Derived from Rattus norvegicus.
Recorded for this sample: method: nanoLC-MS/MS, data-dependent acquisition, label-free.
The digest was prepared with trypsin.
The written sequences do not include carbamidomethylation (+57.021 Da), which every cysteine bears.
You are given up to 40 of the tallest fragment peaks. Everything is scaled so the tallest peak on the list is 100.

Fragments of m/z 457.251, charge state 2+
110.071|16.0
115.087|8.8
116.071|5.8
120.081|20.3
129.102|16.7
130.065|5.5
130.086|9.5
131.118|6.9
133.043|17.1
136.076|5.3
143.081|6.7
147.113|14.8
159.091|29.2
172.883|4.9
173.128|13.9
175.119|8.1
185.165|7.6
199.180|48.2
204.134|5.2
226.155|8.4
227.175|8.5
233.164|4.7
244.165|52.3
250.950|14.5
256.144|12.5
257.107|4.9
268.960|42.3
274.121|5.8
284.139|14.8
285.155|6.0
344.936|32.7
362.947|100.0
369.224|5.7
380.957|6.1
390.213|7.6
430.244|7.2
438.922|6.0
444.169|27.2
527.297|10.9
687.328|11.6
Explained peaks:
m/z 147.113: y1 +K
m/z 244.165: y2 +P
m/z 430.244: y3 +W
m/z 527.297: y4 +P
m/z 687.328: y5 +C
m/z 227.175: b2 +II
m/z 129.102: y1-H2O
m/z 130.086: y1-NH3
m/z 226.155: y2-H2O
m/z 199.180: a2
m/z 444.169: int CPW
m/z 133.043: imm. C(cam)
m/z 159.091: imm. W
Interpretation: IICPWPK [firm, 99%]
Modifications: only the fixed ones; Calculated monoisotopic mass: 912.4891 Da; Explained intensity: 41%; Backbone bonds with an ion: 5 of 6; Source protein: C4b-binding protein alpha chain (C4bpa, Q63514)